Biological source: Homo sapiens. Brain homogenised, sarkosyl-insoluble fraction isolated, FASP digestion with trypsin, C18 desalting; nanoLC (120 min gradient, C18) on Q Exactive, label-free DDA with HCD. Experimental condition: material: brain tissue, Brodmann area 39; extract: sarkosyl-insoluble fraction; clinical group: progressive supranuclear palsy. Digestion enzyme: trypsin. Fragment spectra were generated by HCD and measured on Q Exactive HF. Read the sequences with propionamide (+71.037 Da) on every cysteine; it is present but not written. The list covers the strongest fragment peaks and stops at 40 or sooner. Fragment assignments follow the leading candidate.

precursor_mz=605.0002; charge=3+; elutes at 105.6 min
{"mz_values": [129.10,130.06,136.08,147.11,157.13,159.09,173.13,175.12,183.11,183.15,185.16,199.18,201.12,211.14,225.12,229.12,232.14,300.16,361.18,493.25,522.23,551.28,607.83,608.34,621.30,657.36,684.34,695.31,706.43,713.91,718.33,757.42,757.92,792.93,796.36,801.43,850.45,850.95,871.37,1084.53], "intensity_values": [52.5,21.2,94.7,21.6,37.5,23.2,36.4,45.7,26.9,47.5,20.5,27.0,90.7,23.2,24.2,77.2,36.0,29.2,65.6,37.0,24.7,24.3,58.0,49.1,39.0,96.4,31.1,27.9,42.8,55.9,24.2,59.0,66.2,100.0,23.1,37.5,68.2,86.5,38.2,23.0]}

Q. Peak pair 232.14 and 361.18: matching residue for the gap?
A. The gap equals 129.04 and corresponds to glutamate (E), which has a residue mass of 129.04.

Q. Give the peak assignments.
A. {"175.12": "y1", "201.12": "a2", "229.12": "b2", "232.14": "y2", "300.16": "b3", "361.18": "y3", "551.28": "y10²⁺", "607.83": "y11²⁺", "657.36": "y12²⁺", "713.91": "y13²⁺", "718.33": "y6", "757.42": "y14²⁺", "757.92": "y14²⁺ M+1", "792.93": "y15²⁺", "850.45": "y16²⁺", "850.95": "y16²⁺ M+1", "1084.53": "y10-NH3"}

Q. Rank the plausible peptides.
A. LDASLVIAGVRLEDEGR, 0.99

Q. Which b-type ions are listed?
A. b2 and b3.

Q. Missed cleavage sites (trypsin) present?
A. 1, after R11.

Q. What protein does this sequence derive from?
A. Hyaluronan and proteoglycan link protein 2 (HAPLN2, Q9GZV7), residues 109 to 125.

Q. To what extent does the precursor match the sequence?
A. Computed m/z 604.9987, giving +2.6 ppm error.